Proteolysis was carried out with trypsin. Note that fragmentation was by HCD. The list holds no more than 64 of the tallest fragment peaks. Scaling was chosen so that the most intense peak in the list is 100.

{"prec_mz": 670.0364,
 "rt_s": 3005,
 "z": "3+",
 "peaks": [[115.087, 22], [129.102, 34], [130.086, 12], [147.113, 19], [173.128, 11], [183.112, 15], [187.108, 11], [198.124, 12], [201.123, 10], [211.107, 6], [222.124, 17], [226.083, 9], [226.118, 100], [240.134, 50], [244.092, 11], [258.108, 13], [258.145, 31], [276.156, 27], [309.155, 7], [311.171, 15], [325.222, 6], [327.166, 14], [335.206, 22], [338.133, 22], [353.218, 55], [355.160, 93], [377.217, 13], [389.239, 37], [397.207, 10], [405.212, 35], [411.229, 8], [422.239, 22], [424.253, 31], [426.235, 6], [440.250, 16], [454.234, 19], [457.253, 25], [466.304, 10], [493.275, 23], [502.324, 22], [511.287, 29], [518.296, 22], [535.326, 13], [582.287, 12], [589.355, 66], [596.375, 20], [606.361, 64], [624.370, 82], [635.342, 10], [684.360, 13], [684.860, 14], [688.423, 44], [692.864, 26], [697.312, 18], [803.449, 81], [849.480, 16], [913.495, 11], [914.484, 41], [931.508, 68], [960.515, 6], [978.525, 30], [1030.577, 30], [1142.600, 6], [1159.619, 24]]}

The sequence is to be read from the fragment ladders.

The 3+ precursor at m/z 670.0364 corresponds to a neutral mass of 2007.087 Da.

y series, C-terminal residue first, counted from water plus a proton (19.018):
y1 147.113: +128.095 = K
y2 276.156: +129.043 = E
y3 389.239: +113.083 = L/I
y4 502.324: +113.085 = L/I
y5 589.355: +87.031 = S
y6 688.423: +99.068 = V
y7 803.449: +115.026 = D
y8 931.508: +128.059 = Q
y9 1030.577: +99.069 = V
y10 1159.619: +129.042 = E
From the final y ion to the whole peptide (MH+): 848.48 = a gap that this step does not resolve

b ladder as read from the N-terminus, with a proton (1.007) as the base:
b ion 240.134: +239.127 = a gap that this step does not resolve
b ion 353.218: +113.084 = L/I
b ion 424.253: +71.035 = A
b ion 511.287: +87.034 = S
b ion 624.370: +113.083 = L/I
b ion 849.480: +225.110 = a gap consistent with P + Q
b ion 978.525: +129.045 = E

So far the sequence reads <gap 239.127>LASL<gap 225.110>EVQDVSLLEK, with masses in place of the unread parts. Mass does not tell L from I, so L stands for either.

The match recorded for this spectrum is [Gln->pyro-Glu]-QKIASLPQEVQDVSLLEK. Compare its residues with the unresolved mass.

239.127 Da is [Gln->pyro-Glu]-QK, whose residues add up to 239.127.
225.110 Da is PQ, whose residues add up to 225.111.
The whole peptide comes to 2007.089 Da, against 2007.087 measured.

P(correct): 99%
Fragment matches: y1 = 147.113; y2 = 276.156; y3 = 389.239; y4 = 502.324; y5 = 589.355; y6 = 688.423; y7 = 803.449; y8 = 931.508; y9 = 1030.577; y10 = 1159.619; y12(2+) = 692.864; b2 = 240.134; b3 = 353.218; b4 = 424.253; b5 = 511.287; b6 = 624.370; b8 = 849.480; b9 = 978.525; y1-H2O = 129.102; y1-NH3 = 130.086; y2-H2O = 258.145; y8-H2O = 913.495; y8-NH3 = 914.484; y8-H2O(2+) = 457.253; y10-NH3 = 1142.600; y11-H2O(2+) = 635.342; y12-NH3(2+) = 684.360; b2-H2O = 222.124; b3-H2O = 335.206; b5-H2O = 493.275; b6-H2O = 606.361; b9-H2O = 960.515; a3 = 325.222; a6 = 596.375; int. SL-CO = 173.128; int. SL-H2O = 183.112; int. VS = 187.108; int. PQ-CO = 198.124; int. SL = 201.123; int. PQ = 226.118; int. QD = 244.092; int. QE = 258.108; int. PQE = 355.160; int. SLPQ = 426.235; int. PQEVQ = 582.287; int. PQEVQD = 697.312; y12-NH3(2+) M+1 = 684.860